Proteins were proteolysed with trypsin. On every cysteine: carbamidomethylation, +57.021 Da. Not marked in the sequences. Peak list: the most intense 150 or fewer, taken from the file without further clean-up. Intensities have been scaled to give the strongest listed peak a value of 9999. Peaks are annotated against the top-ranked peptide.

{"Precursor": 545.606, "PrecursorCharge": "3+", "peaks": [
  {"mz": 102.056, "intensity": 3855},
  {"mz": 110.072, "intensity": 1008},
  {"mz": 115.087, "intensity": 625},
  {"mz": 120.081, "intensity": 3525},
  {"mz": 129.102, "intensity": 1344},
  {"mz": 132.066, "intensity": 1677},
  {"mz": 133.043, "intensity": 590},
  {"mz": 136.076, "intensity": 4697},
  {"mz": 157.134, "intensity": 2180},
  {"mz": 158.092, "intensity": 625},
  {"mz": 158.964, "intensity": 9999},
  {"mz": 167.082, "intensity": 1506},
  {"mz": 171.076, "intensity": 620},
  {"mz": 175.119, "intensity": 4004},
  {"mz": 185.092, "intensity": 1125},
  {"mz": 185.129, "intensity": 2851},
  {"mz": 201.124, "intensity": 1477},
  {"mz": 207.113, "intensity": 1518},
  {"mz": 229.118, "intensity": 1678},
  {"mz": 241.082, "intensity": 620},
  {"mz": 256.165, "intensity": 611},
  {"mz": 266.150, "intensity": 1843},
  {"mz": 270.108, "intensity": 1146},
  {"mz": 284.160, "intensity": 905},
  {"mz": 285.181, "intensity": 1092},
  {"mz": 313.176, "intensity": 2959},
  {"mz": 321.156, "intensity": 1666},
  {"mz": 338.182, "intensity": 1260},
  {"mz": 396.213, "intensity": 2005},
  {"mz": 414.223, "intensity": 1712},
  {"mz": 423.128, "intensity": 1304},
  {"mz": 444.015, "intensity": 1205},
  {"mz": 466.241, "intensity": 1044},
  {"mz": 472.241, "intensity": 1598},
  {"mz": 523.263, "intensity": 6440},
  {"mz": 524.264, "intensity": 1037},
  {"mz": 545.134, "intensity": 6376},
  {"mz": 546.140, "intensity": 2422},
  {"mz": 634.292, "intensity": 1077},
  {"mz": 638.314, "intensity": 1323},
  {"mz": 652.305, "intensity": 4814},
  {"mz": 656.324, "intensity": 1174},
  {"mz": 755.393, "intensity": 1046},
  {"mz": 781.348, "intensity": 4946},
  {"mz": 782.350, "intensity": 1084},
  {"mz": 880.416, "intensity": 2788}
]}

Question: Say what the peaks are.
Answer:
| m/z | ion |
|---|---|
| 175.12 | y1 |
| 338.18 | y2 |
| 466.24 | y4 |
| 523.26 | y5 |
| 652.31 | y6 |
| 781.35 | y7 |
| 880.42 | y8 |
| 185.13 | b2 |
| 256.17 | b3 |
| 472.24 | b5 |
| 656.32 | b7 |
| 755.39 | b8 |
| 158.09 | y1-NH3 |
| 321.16 | y2-NH3 |
| 634.29 | y6-H2O |
| 638.31 | b7-H2O |
| 157.13 | a2 |
| 167.08 | internal PS-H2O |
| 185.09 | internal PS |
| 201.12 | internal VE-CO |
| 229.12 | internal VE |
| 266.15 | internal PSV-H2O |
| 284.16 | internal PSV |
| 102.06 | immonium E |
| 136.08 | immonium Y |
| 524.26 | y5 isotope |
| 782.35 | y7 isotope |

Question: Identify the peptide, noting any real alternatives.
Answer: LAATDPSVVEEGGAYR
Confidence: secure, 99%
Not ruled out: none

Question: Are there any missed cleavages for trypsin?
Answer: The peptide contains none.

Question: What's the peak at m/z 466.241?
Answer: The ion y4 accounts for m/z 466.241: the last 4 residues (GAYR), charge 1+.